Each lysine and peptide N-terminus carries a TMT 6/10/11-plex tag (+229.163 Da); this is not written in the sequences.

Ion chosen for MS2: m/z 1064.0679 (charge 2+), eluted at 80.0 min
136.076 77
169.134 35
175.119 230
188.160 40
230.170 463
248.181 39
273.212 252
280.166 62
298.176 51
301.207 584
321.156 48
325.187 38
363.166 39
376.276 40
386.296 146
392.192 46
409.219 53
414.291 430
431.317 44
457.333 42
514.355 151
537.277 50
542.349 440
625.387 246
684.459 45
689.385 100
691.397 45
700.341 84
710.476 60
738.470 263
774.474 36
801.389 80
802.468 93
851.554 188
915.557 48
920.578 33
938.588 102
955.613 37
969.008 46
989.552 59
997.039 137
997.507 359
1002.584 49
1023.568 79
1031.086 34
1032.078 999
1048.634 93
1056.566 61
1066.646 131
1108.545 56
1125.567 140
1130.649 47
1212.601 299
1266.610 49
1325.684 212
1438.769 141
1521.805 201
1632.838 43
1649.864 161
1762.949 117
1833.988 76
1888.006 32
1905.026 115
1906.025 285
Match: ALQM(+15.99)LLSQPVTYQAYR, probability 99%
Modifications: oxidation on M4; Elemental formula: C93[13C]4H156N23[15N]O27S; Precursor mass error: -8.7 ppm; Bond coverage: 13 of 15; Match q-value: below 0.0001; Source protein: BCL2 like 13 (BCL2L13, F6QLG3); Residues the ladder does not order: P9-V10, A14-Y15
Ion assignments: y(1) +R 175.119; y(3) +AY 409.219; y(4) +Q 537.277; y(5) +Y 700.341; y(6) +T 801.389; y(8) +PV 997.507; y(9) +Q 1125.567; y(10) +S 1212.601; y(11) +L 1325.684; y(12) +L 1438.769; b(1) +A 301.207; b(2) +L 414.291; b(3) +Q 542.349; b(4) +M(+15.99) 689.385; b(5) +L 802.468; b(6) +L 915.557; b(7) +S 1002.584; b(8) +Q 1130.649; y(2)-NH3 321.156; y(3)-NH3 392.192; y(9)-NH3 1108.545; y(13)-CH4SO 1521.805; y(14)-CH4SO 1649.864; y(15)-CH4SO 1762.949; b(4)-CH4SO 625.387; b(5)-CH4SO 738.470; b(6)-CH4SO 851.554; b(7)-CH4SO 938.588; b(8)-CH4SO 1066.646; a(1) 273.212; a(2) 386.296; a(3) 514.355; a(5) 774.474; precursor-CH4SO++ 1032.078; int(PVT-H2O) 280.166; int(PVT) 298.176; int(QPV) 325.187; int(YQA) 363.166; Imm-Y 136.076; tag ion 230.170

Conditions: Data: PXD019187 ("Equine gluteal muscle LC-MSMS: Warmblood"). The sample was taken from Equus caballus. Snap-frozen gluteal muscle in RIPA buffer; FASP trypsin digest; C18 desalting; TMT10 labelling, pooled; OFFGEL fractionation into 12 fractions; EASY-nLC 1200 C18 nano-LC; Q Exactive HF-X, top 20 HCD. Sample details: strain: Warmblood; material: gluteus medius muscle; mixed groups: myofibrillar myopathy and control horses in one TMT10 set; extract: RIPA buffer protein extract, tryptic peptides. The peptides result from digestion with trypsin.